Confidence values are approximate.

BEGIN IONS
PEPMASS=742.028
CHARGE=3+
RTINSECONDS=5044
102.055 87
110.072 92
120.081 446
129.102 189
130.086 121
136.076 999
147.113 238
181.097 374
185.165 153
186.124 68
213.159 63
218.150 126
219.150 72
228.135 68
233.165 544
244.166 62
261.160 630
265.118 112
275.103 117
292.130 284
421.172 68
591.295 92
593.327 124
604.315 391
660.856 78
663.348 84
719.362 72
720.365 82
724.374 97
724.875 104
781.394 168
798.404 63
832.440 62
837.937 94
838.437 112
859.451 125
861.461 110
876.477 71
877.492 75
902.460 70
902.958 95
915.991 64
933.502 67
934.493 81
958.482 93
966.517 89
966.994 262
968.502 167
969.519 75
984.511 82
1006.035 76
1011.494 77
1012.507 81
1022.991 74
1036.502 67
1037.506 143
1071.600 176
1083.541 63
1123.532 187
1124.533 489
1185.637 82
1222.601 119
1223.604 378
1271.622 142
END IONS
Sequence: YQEELNFDNPLGMRGEIAK
ID confidence: 0.99
Theoretical neutral mass: 2223.0630 Da
Intensity explained: 38%
Protein match: Ubiquitin carboxyl-terminal hydrolase 15 (Usp15, Q8R5H1)
Location: 322-340
Protein's organism: Mus musculus
Precursor neutral mass: 2223.062 Da
Stretches of unproven order: Y1-Q2, F7-D8, P10-L11, G12-I17
Annotation: {"147.113": "y(1)", "218.150": "y(2)", "861.461": "y(8)", "1071.600": "y(10)", "1185.637": "y(11)", "593.327": "y(11)(2+)", "724.374": "y(13)(2+)", "781.394": "y(14)(2+)", "837.937": "y(15)(2+)", "902.460": "y(16)(2+)", "292.130": "b(2)", "421.172": "b(3)", "129.102": "y(1)-H2O", "130.086": "y(1)-NH3", "275.103": "b(2)-NH3", "102.055": "immonium E", "120.081": "immonium F", "136.076": "immonium Y", "724.875": "y(13)(2+) isotope", "838.437": "y(15)(2+) isotope", "902.958": "y(16)(2+) isotope"}
Probably mixed in: LFVSCTIQSIDEK (2+, m/z 741.88): b(2) 261.160, y(5) 591.295, y(6) 719.362, y(7) 832.440, y(9) 1036.502, y(10) 1123.532, y(11) 1222.601

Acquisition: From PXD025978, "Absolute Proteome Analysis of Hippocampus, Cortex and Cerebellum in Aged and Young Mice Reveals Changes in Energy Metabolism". This sample is of Mus musculus origin. Sample conditions: strain: C57BL/10J; extract: SDS lysate, MED FASP LysC and trypsin digest. The enzyme used for digestion was trypsin. Fragmentation: HCD; instrument: Q Exactive HF.